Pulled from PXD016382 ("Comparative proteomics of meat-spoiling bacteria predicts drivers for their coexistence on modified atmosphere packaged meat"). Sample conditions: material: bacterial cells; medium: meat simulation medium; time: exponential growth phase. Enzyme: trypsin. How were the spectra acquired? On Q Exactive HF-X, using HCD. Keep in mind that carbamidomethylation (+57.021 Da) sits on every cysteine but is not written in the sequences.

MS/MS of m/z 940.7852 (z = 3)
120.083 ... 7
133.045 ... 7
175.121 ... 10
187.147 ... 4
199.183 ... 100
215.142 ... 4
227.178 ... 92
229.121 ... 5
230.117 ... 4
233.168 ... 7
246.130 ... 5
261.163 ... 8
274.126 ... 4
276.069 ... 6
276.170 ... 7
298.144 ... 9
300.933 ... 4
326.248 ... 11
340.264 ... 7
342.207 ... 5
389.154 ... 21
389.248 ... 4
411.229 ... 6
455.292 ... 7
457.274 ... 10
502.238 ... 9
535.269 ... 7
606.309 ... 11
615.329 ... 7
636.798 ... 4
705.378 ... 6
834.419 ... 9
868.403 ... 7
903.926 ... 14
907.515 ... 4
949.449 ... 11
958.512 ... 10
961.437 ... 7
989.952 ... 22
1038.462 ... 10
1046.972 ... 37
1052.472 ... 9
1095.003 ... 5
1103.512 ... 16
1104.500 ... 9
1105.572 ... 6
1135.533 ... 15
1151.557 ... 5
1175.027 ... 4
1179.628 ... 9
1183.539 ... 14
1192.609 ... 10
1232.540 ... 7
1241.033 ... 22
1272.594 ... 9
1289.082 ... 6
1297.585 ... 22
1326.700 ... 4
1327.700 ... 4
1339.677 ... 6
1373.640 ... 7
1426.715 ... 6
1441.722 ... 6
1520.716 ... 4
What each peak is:
120.083  immonium F
133.045  immonium C(cam)
175.121  y1
199.183  a2
227.178  b2
229.121  internal LD
246.130  internal CL-CO
274.126  internal CL
276.069  internal DC
340.264  b3
342.207  internal ILD
389.154  internal LDC
455.292  b4
502.238  internal ILDC
535.269  y4
606.309  y5
615.329  b5
636.798  y10 2+
705.378  y6
834.419  y7
868.403  y14 2+
903.926  y15 2+
949.449  y8
961.437  y16 2+
989.952  y17 2+
1038.462  y18-NH3 2+
1046.972  y18 2+
1095.003  y19-NH3 2+
1103.512  y19 2+
1135.533  y9
1175.027  y20-NH3 2+
1183.539  y20 2+
1232.540  y21-NH3 2+
1241.033  y21 2+
1272.594  y10
1289.082  y22-NH3 2+
1297.585  y22 2+
1373.640  y11
1520.716  y12
Candidates:
- LILDCLNGDATNFTHWDEVASSWR - confident
Modifications: only the fixed ones; Chemical formula: C124H182N34O40S; Precursor error: +12.9 ppm; Explained intensity: 78%; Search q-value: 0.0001; Species: Carnobacterium maltaromaticum; Order not fixed by the main ion series: T11-N12, S21-W23
Probably mixed in: IIVLDFGSQYNQLITR/2 at m/z 940.52, with y2 276.170, b3 326.248, y7 907.515, y10 1179.628, y11 1326.700, y12 1441.722